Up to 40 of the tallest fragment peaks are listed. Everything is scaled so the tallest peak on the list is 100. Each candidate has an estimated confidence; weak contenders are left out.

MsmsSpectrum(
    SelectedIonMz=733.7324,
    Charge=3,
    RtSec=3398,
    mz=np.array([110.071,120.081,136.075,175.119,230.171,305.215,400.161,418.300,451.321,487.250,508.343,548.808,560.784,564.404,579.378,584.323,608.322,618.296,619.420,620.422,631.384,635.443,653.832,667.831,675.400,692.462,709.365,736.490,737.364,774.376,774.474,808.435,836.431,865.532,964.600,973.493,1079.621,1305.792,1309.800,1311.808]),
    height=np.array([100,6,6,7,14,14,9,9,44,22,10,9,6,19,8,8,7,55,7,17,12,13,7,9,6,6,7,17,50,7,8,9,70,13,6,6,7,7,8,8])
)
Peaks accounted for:
imm H 110.071
imm F 120.081
cleaved tag 305.215
internal HFD 400.161
y1 451.321
b6++ 487.250
b7++ 560.784
y2 564.404
b3 608.322
b8++ 618.296
y3 635.443
b9++ 667.831
a4 709.365
y4 736.490
b4 737.364
a5 808.435
b5 836.431
y5 865.532
y6 964.600
b6 973.493
y7 1079.621
Call: (+304.21)-SESEVHFDVETAIK(+304.21) - 99%
Modifications: a TMTpro tag on the N-terminus and a TMTpro tag on K14; Molecular formula: C85[13C]14H157N19[15N]4O32; Precursor mass error: +1.7 ppm; Bonds covered: 11 of 13; Precursor neutral mass: 2198.175 Da; Stretches of unproven order: S1-S3

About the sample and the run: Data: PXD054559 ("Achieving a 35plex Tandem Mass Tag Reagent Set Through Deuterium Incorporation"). In terms of species, the sample is from Homo sapiens. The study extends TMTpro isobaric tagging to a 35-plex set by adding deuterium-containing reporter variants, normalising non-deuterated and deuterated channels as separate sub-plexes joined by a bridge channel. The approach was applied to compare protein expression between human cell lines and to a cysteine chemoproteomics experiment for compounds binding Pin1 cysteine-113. Sample conditions: material: cells. The sample was digested using trypsin. Fragmentation type: HCD.